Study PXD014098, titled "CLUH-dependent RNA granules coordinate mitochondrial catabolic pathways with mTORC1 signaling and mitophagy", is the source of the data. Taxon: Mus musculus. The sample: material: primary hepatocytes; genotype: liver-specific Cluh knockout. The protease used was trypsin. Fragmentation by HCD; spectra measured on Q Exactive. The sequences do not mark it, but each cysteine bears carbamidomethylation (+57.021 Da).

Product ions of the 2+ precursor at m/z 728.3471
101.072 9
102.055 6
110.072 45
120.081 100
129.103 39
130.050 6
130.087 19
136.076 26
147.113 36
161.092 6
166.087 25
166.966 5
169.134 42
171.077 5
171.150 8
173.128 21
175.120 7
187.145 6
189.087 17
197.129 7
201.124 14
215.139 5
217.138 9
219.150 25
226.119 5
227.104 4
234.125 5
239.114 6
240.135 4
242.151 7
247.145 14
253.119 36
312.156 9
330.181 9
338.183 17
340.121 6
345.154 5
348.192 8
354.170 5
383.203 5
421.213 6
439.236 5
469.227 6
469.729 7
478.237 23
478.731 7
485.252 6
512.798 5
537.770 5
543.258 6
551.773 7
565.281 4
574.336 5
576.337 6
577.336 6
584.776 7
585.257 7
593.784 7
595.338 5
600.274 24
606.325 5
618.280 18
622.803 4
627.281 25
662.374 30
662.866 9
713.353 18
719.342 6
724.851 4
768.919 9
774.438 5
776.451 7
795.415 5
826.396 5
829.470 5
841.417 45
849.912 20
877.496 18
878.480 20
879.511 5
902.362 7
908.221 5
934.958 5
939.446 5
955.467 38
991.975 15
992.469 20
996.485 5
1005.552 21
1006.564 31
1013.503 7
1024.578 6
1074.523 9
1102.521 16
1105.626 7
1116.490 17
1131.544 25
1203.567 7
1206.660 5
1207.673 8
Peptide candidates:
#1 QREADIQNFTSF: 98%
Modified residues: none | Calculated monoisotopic mass: 1454.6790 Da | Error: +0.4 ppm | Share of listed intensity explained: 31% | Cleavages seen: 8 of 11 | Protein: Enoyl-CoA delta isomerase 1, mitochondrial (Eci1, P42125) | Precursor neutral mass: 1454.680 Da | Peptide ends: one end was not made by the enzyme
Fragment matches: 166.087: y1, 253.119: y2, 354.170: y3, 485.252: b4, 600.274: b5, 713.353: b6, 841.417: b7, 421.213: b7++, 955.467: b8, 478.237: b8++, 1102.521: b9, 551.773: b9++, 1203.567: b10, 469.227: b8-H2O++, 469.729: b8-NH3++, 543.258: b9-NH3++, 593.784: b10-NH3++, 101.072: a1, 719.342: precursor-H2O++, 102.055: imm(E), 120.081: imm(F)